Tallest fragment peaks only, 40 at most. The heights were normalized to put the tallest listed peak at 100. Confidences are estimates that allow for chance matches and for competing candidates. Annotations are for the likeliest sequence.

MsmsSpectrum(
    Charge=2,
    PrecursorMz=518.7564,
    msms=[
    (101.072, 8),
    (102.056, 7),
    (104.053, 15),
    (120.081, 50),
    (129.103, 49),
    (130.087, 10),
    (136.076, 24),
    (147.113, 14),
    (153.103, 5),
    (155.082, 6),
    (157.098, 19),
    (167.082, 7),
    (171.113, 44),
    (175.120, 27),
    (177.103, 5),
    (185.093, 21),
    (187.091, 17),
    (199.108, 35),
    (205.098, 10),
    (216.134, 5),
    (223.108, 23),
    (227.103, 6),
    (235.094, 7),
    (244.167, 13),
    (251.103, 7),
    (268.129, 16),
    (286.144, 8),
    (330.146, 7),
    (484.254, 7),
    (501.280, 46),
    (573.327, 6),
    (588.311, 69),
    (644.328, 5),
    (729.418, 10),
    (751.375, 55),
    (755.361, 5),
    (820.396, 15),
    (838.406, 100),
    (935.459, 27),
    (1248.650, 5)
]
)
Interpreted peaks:
immonium Q 101.072
immonium Y 136.076
PS-CO internal 157.098
PS-H2O internal 167.082
a2+ 171.113
y1+ 175.120
PS internal 185.093
b2+ 199.108
SY-CO internal 223.108
SY internal 251.103
b3-H2O+ 268.129
b3+ 286.144
y4-NH3+ 484.254
y4+ 501.280
y5+ 588.311
y6+ 751.375
y7-H2O+ 820.396
y7+ 838.406
y8+ 935.459
Best hit: TPSYSPTQR
ID confidence: almost certain
Competing matches: none in contention
Modified residues: none | Mass error: -0.3 ppm | Share of listed intensity explained: 68% | Bond coverage: 6 of 8 | Organism: Homo sapiens | Observed mass: 1035.498 Da | Residues the ladder does not order: P6-Q8

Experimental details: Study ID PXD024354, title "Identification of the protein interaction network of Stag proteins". The sample was prepared from Homo sapiens. Sample conditions: strain: HCT116 RAD21-mAID-mClover OsTIR1; material: chromatin-bound protein immunoprecipitate. The proteins underwent trypsin digestion. Mass spectrometer: Q Exactive. The peak lists were processed by MaxQuant, which moves fragments of known charge to their 1+ m/z.